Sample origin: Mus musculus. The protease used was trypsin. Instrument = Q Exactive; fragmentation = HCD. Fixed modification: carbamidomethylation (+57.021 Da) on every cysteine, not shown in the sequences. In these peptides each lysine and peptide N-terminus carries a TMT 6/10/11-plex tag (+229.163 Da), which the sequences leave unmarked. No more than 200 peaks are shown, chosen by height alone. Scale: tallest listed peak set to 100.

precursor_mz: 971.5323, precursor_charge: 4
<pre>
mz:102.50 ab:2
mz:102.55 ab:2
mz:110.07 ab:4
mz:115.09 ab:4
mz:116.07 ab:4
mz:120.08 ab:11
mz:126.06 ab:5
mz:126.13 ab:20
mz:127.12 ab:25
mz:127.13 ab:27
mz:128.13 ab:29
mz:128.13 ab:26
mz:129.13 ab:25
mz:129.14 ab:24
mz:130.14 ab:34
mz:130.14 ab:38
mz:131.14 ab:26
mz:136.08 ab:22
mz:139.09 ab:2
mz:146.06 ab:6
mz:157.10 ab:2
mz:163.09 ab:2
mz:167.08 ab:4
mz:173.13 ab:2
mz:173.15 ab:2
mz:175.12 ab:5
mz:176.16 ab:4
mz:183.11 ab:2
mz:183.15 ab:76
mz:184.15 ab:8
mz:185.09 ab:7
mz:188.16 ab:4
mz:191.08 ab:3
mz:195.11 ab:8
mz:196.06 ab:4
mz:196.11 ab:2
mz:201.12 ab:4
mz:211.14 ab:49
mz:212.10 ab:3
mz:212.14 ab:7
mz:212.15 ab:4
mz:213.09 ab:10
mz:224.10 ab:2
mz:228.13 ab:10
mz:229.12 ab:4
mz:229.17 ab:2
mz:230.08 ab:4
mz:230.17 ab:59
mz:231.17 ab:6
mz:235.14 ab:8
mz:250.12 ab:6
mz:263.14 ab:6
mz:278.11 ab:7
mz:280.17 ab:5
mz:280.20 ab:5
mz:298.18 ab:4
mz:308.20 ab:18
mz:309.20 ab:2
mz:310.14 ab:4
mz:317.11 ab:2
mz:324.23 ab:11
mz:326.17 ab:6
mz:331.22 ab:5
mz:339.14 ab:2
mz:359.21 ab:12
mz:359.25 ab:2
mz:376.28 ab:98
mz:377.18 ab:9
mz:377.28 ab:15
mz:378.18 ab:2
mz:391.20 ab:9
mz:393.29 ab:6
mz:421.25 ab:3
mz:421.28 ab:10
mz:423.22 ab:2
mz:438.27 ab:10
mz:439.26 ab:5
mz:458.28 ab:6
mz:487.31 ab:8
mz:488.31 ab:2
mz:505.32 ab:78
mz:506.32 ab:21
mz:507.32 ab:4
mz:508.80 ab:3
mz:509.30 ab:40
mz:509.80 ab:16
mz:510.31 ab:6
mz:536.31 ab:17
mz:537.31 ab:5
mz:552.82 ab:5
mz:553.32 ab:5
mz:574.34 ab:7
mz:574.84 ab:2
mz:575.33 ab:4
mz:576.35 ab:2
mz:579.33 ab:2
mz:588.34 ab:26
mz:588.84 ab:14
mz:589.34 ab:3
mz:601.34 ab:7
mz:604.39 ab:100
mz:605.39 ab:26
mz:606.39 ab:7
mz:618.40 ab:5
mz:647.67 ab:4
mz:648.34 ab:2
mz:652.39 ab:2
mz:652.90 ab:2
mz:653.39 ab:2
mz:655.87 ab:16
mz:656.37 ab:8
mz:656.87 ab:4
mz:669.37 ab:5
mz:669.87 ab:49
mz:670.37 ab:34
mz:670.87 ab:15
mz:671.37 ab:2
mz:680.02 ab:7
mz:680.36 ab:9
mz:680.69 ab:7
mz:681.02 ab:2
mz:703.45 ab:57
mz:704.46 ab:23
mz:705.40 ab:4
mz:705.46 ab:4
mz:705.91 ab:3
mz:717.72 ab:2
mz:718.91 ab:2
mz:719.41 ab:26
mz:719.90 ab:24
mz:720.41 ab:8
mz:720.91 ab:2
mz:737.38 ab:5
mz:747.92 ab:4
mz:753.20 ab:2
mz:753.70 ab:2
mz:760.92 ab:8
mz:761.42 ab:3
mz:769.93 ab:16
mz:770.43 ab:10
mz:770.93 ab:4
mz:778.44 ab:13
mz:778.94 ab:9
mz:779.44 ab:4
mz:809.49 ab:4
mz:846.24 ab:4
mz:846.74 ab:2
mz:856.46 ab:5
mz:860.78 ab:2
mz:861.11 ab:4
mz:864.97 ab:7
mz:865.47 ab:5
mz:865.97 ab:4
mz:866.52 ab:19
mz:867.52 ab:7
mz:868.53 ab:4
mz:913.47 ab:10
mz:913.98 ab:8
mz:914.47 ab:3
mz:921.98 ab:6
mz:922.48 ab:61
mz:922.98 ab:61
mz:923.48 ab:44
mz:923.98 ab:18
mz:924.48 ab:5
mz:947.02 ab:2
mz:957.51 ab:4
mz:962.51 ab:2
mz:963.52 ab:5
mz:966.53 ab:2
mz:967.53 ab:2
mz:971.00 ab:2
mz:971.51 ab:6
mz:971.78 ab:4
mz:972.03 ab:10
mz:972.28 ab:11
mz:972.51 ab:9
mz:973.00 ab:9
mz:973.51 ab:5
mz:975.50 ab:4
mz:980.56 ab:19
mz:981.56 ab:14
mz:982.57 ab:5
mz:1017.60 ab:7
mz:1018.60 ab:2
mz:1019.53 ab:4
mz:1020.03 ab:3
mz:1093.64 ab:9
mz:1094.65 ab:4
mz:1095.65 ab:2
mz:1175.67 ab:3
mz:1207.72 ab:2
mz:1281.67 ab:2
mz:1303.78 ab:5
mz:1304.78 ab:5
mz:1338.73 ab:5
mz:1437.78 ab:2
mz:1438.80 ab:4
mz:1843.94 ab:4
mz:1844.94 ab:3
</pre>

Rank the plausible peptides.
1) EVSKDSAYVTW[+3.9949]DPPIIDGGSPIINYVVEK	fairly high

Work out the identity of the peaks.
376.28 [y1], 505.32 [y2], 604.39 [y3], 703.45 [y4], 866.52 [y5], 980.56 [y6], 1093.64 [y7], 1303.78 [y9], 652.39 [y9++], 359.21 [b1], 458.28 [b2], 1017.60 [b5], 509.30 [b5++], 552.82 [b6++], 1175.67 [b7], 588.34 [b7++], 1338.73 [b8], 669.87 [b8++], 719.41 [b9++], 769.93 [b10++], 864.97 [b11++], 1843.94 [b12], 922.48 [b12++], 1019.53 [b14++], 359.25 [y1-NH3], 487.31 [y2-H2O], 579.33 [b7-H2O++], 760.92 [b10-H2O++], 913.47 [b12-H2O++], 1281.67 [b20-H2O++], 331.22 [a1], 157.10 [internal-SP-CO], 167.08 [internal-SP-H2O], 173.13 [internal-VT-CO], 183.11 [internal-VT-H2O], 183.15 [internal-PI-CO], 185.09 [internal-SP], 195.11 [internal-PP], 201.12 [internal-VT], 211.14 [internal-PI], 213.09 [internal-DP], 228.13 [internal-IN], 229.12 [internal-ID], 230.08 [internal-DGG], 235.14 [internal-YV-CO], 250.12 [internal-NY-CO], 263.14 [internal-YV], 278.11 [internal-NY], 280.17 [internal-SPI-H2O], 298.18 [internal-SPI], 308.20 [internal-PPI], 310.14 [internal-DPP], 317.11 [internal-DGGS], 324.23 [internal-PII], 377.18 [internal-NYV], 391.20 [internal-VTW[+3.9949]], 421.28 [internal-PPII], 423.22 [internal-DPPI], 438.27 [internal-PIIN], 439.26 [internal-PIID], 536.31 [internal-PPIID], 601.34 [internal-PIINY], 136.08 [imm. Y], 230.17 [intact tag], 126.13 [reporter ion], 127.12 [reporter ion], 127.13 [reporter ion], 128.13 [reporter ion], 128.13 [reporter ion], 129.13 [reporter ion], 129.14 [reporter ion], 130.14 [reporter ion], 130.14 [reporter ion], 131.14 [reporter ion], 184.15 [internal-PI-CO 13C], 212.15 [internal-PI 13C], 231.17 [intact tag 13C], 309.20 [internal-PPI 13C], 377.28 [y1 13C], 378.18 [internal-NYV 13C], 488.31 [y2-H2O 13C], 506.32 [y2 13C], 507.32 [y2 13C2], 509.80 [b5++ 13C], 510.31 [b5++ 13C2], 537.31 [internal-PPIID 13C], 553.32 [b6++ 13C], 588.84 [b7++ 13C], 589.34 [b7++ 13C2], 605.39 [y3 13C], 606.39 [y3 13C2], 652.90 [y9++ 13C], 670.37 [b8++ 13C], 670.87 [b8++ 13C2], 671.37 [b8++ 13C3], 704.46 [y4 13C], 705.46 [y4 13C2], 719.90 [b9++ 13C], 720.41 [b9++ 13C2], 720.91 [b9++ 13C3], 761.42 [b10-H2O++ 13C], 770.43 [b10++ 13C], 770.93 [b10++ 13C2], 865.47 [b11++ 13C], 865.97 [b11++ 13C2], 867.52 [y5 13C], 868.53 [y5 13C2], 913.98 [b12-H2O++ 13C], 914.47 [b12-H2O++ 13C2], 922.98 [b12++ 13C], 923.48 [b12++ 13C2], 923.98 [b12++ 13C3], 981.56 [y6 13C], 982.57 [y6 13C2], 1018.60 [b5 13C], 1020.03 [b14++ 13C], 1094.65 [y7 13C], 1095.65 [y7 13C2], 1304.78 [y9 13C], 1844.94 [b12 13C]

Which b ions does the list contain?
b1, b2, b5, b6, b7, b8, b9, b10, b11, b12 and b14.

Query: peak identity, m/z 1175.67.
Identity of m/z 1175.67: b7 - the first 7 residues (EVSKDSA), charge 1+.

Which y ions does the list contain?
y1, y2, y3, y4, y5, y6, y7 and y9.

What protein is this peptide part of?
Titin (Ttn, A2ASS6), residues 21586 to 21614.